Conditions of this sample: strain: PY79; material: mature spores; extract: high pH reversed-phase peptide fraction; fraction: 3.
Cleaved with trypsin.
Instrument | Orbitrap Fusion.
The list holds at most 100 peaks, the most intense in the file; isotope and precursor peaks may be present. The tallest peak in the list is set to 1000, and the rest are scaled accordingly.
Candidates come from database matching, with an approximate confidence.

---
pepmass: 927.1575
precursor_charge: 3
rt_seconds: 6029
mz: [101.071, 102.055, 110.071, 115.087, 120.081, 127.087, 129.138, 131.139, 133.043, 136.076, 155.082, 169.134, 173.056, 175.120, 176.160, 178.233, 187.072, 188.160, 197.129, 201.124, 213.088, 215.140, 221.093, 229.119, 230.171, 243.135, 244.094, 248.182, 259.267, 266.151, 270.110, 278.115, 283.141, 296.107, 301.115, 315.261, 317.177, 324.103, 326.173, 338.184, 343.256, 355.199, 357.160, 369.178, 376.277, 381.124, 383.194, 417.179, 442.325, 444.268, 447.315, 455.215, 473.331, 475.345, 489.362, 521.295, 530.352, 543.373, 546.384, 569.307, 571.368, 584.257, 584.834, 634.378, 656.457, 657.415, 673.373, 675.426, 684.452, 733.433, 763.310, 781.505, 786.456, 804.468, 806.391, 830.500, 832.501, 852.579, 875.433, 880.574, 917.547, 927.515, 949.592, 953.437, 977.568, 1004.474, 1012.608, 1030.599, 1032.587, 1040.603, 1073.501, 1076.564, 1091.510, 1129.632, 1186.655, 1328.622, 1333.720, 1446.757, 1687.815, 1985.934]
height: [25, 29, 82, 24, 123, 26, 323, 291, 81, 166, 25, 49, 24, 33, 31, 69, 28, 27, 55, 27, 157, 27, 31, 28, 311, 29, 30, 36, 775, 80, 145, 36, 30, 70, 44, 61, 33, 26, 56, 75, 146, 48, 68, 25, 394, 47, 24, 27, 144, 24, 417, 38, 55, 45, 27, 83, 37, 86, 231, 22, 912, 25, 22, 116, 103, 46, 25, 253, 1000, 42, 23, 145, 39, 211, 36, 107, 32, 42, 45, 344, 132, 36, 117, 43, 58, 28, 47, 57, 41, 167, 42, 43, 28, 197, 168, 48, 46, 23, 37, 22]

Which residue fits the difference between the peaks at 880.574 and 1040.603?
The spacing of 160.029 matches cysteine (C) with carbamidomethylation, whose residue mass is 160.031.

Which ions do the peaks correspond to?
imm(E) (102.055); imm(F) (120.081); internal-GP-CO (127.087); tag reporter (129.138); tag reporter (131.139); imm(C(cam)) (133.043); imm(Y) (136.076); internal-GP (155.082); internal-PV-CO (169.134); internal-GE (187.072); internal-PV (197.129); internal-VE-CO (201.124); internal-PD (213.088); internal-EI-CO (215.140); internal-YG (221.093); internal-VE (229.119); tag ion (230.171); internal-EI (243.135); internal-GGE (244.094); internal-GPD (270.110); internal-YGG (278.115); internal-C(cam)Y-CO (296.107); a1 (315.261); internal-C(cam)Y (324.103); internal-PDL (326.173); b1 (343.256); internal-PVC(cam) (357.160); y1 (376.277); internal-C(cam)YG (381.124); internal-GPDL (383.194); internal-FGPD (417.179); b2 (442.325); y2 (447.315); internal-PDLE (455.215); a3 (543.373); y3 (546.384); b3 (571.368); internal-PDLEE (584.257); a4 (656.457); y4-H2O (657.415); y4 (675.426); b4 (684.452); b5 (781.505); y5-H2O (786.456); y5 (804.468); a6 (852.579); b6 (880.574); y6 (917.547); a7 (1012.608); y7 (1032.587); b7 (1040.603); y8 (1129.632); y9 (1186.655); y10 (1333.720); b11 (1446.757)

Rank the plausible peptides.
(tmt)-IVEIPVC(cam)YGGEFGPDLEEVAK(tmt) [0.99]

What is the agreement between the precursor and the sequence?
By calculation the m/z is 927.1591, which means an error of -1.8 ppm.